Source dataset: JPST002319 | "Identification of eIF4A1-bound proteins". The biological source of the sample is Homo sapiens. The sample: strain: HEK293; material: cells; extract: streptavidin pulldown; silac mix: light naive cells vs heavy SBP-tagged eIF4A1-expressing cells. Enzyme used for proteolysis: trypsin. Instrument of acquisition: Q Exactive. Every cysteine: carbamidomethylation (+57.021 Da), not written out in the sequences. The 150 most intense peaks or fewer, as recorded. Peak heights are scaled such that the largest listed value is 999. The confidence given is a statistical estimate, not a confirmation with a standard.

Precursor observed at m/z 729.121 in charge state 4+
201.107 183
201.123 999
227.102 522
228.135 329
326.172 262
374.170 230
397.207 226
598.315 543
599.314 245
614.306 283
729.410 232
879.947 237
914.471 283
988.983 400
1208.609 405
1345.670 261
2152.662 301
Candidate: SLVQANPEVAMDSIIHMTQHISPTQR[Label:13C(6)15N(4)]
Assignment confidence: 0.60
Close rivals: n/a
Precursor neutral mass: 2912.455 Da
Identified fragments: b2 (201.123), internal PE (227.102), internal VQ (228.135), y8+++ (326.172), y3-NH3 (397.207), y5 (598.315), y5 13C (599.314), y10 (1208.609), y11 (1345.670)